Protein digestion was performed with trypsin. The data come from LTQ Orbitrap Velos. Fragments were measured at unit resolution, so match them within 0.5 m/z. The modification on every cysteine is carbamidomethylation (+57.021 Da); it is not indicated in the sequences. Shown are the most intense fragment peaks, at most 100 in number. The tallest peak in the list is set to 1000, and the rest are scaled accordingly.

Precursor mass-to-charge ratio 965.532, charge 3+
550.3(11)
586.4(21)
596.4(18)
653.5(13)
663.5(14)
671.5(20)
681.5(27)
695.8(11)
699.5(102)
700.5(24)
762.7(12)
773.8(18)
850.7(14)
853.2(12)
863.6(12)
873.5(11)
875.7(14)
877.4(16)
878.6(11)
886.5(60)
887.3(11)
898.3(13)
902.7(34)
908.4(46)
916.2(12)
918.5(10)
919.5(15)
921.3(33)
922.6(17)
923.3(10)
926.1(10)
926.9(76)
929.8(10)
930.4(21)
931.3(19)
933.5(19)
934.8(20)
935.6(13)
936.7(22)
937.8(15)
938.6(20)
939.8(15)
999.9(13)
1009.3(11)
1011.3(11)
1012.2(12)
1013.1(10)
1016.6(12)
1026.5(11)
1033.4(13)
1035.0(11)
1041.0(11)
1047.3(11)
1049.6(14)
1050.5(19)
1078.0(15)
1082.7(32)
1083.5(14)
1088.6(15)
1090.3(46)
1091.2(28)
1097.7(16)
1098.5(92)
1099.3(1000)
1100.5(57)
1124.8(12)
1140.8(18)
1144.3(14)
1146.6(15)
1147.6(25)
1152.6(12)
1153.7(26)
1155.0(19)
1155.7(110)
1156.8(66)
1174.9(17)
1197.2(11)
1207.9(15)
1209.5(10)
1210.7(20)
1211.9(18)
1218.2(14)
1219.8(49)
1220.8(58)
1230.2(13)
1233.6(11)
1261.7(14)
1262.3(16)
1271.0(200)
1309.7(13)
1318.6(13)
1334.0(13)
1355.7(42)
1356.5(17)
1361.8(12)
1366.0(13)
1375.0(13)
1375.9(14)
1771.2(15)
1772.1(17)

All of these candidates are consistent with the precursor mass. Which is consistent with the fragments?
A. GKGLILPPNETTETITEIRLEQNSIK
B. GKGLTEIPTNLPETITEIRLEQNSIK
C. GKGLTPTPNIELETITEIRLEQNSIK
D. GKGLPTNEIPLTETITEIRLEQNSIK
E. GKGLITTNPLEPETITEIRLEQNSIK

Answer B: GKGLTEIPTNLPETITEIRLEQNSIK. Match counts for b and y ions: 9 for A, 17 for B, 8 for C, 8 for D and 10 for E.

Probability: 0.99
Peak identities: b7 = 699.5, y19(2+) = 1098.5, y21(2+) = 1219.8, y24(2+) = 1355.7, y9-H2O = 1082.7, b7-H2O = 681.5, b21(2+) = 1153.7, b6 = 586.4, a7 = 671.5, y21-H2O(2+) = 1210.7